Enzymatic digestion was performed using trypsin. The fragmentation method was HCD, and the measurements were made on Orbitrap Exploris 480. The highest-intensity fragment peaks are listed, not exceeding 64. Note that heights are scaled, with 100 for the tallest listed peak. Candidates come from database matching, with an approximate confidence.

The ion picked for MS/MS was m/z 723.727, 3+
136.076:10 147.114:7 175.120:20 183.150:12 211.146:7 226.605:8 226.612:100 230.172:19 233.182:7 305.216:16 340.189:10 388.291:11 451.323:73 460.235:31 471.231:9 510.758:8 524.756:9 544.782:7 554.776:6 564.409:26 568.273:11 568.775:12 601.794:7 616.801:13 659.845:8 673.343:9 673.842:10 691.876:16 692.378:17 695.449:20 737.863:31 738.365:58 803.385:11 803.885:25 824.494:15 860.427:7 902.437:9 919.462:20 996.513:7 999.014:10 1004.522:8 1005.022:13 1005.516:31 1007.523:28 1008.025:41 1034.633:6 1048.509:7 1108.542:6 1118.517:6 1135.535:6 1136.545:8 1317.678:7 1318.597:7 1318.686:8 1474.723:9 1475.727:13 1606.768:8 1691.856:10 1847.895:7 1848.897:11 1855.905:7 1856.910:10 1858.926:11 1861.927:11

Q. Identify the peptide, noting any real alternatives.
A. [+304.2071]-GDRGNDESPIEMIK[+304.2071]
Confidence: near certain, 99%

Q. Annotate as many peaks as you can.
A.
y_1	451.32
y_2	564.41
y_3	695.45
y_4	824.49
y_6	1034.63
b_6	919.46
b_6++	460.24
b_7	1048.51
b_7++	524.76
b_8	1135.54
b_8++	568.27
b_9++	616.80
b_10++	673.34
b_11	1474.72
b_11++	737.86
b_12++	803.39
b_6-NH3	902.44
b_8-NH3	1118.52
int(PIE)	340.19
int(PIEM)	471.23
intact tag	305.22
b_8++ iso1	568.78
b_10++ iso1	673.84
b_8 iso1	1136.55
b_11 iso1	1475.73

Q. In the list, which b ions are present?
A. b6, b7, b8, b9, b10, b11 and b12.

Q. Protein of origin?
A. WD repeat-containing protein 11 (Wdr11, Q8K1X1), residues 561 to 574.

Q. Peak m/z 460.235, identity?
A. You are looking at b_6++ at m/z 460.235, which corresponds to the first 6 residues (GDRGND), charge 2+.

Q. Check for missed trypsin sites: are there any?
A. It contains 1, located after R3.